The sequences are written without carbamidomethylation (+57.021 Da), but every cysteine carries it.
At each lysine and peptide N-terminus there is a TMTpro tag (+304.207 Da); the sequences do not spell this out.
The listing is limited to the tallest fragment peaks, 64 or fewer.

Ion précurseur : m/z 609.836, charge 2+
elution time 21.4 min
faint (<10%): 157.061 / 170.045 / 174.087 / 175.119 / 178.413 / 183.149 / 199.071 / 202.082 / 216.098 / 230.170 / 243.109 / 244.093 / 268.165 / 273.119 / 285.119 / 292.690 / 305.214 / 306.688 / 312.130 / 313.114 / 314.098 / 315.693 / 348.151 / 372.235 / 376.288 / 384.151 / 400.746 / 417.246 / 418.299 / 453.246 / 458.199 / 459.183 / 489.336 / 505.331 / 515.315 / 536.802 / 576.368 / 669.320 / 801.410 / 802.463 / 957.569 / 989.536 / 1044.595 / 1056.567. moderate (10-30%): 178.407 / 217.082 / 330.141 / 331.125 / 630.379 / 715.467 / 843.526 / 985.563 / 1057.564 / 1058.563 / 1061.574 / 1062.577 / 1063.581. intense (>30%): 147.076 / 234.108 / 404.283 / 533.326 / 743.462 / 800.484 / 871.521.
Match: VEPLGANSQ (confident, 99%)
Calculated monoisotopic mass: 1217.6577 Da; Share of listed intensity explained: 68%; Backbone bonds with an ion: 8 of 8; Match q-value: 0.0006; Protein: Cytochrome P450 4F11 (CYP4F11, Q9HBI6); Precursor neutral mass: 1217.657 Da
Peak identities: y1 at 147.08; internal-NS-CO at 174.09; internal-NS at 202.08; y2-H2O at 216.10; y2-NH3 at 217.08; y2 at 234.11; internal-GAN at 243.11; internal-PLG at 268.17; internal-ANS at 273.12; intact tag at 305.21; y3-H2O at 330.14; y3-NH3 at 331.13; y3 at 348.15; a1 at 376.29; b1 at 404.28; internal-PLGAN at 453.25; y5-H2O at 458.20; y5-NH3 at 459.18; a2 at 505.33; b2-H2O at 515.32; b2 at 533.33; b3 at 630.38; y7-NH3 at 669.32; a4 at 715.47; b4 at 743.46; b5 at 800.48; a6 at 843.53; b6 at 871.52; a7 at 957.57; b7 at 985.56

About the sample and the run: Organism(s): Homo sapiens. Proteins were digested with trypsin. Spectra from Orbitrap Fusion Lumos, fragmentation method HCD.